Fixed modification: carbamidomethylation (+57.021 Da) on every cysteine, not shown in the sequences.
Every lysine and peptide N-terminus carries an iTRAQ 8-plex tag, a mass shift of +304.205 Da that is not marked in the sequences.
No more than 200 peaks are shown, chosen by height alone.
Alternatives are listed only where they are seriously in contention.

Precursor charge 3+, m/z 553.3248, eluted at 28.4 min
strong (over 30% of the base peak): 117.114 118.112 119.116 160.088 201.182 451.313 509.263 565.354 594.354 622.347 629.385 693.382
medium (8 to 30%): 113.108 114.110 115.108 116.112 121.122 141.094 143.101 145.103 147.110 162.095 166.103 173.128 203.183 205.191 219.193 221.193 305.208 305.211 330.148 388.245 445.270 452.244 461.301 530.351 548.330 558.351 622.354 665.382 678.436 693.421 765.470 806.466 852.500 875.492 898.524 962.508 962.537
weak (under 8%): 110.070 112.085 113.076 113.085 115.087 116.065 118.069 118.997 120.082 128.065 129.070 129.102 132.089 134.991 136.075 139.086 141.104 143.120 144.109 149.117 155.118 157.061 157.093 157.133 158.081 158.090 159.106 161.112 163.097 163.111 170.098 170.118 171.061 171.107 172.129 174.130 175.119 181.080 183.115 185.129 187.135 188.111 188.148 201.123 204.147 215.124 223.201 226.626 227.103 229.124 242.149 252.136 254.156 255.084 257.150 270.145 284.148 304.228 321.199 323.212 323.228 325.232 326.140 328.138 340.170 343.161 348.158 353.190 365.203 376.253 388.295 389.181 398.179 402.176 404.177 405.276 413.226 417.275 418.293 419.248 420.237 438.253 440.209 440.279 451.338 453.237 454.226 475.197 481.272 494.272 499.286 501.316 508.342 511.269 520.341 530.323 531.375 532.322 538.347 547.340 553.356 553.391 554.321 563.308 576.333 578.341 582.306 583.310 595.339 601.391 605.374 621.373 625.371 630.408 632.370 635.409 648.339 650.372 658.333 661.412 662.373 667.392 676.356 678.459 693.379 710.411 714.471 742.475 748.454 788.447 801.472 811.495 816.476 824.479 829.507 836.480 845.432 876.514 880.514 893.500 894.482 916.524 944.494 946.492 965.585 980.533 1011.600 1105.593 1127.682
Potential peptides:
- M(ox)GLALSSLNK	firm
PTMs: oxidation on M1
Chemical formula: C58[13C]14H128N18[15N]2O21S
Calculated mass: 1656.9694 Da
Matched intensity: 44%
Bonds covered: 9 of 9
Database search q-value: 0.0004
Protein's organism: Mus musculus
Precursor neutral mass: 1656.953 Da
Order not fixed by the main ion series: none
Peak annotations: 113.108 reporter, 114.110 reporter, 115.108 reporter, 116.112 reporter, 117.114 reporter, 118.112 reporter, 119.116 reporter, 121.122 reporter, 242.149 internal GLA, 305.208 tag ion, 445.270 b2-64, 451.313 y1, 452.244 b1, 481.272 a2, 509.263 b2, 548.330 y2-17, 558.351 b3-64, 565.354 y2, 594.354 a3, 622.354 b3, 629.385 b4-64, 661.412 y3-17, 678.436 y3, 693.382 b4, 765.470 y4, 788.447 b5-18, 806.466 b5, 852.500 y5, 875.492 b6-18, 893.500 b6, 962.508 b7-18, 965.585 y6, 980.533 b7

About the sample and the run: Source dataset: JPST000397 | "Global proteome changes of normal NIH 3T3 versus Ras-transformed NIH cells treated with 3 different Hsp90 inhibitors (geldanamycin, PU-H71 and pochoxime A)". Biological source: Mus musculus. Recorded for this sample: material: cultured fibroblast cells; time: 24 h treatment; medium: DMEM with 10% fetal bovine serum; mixed in run: normal NIH-3T3 and Ras-transformed NIH-3T3 cells treated with vehicle (DMSO), geldanamycin, PU-H71 or pochoxime A. Digestion protease: trypsin. Mass spectrometer used: TripleTOF 5600.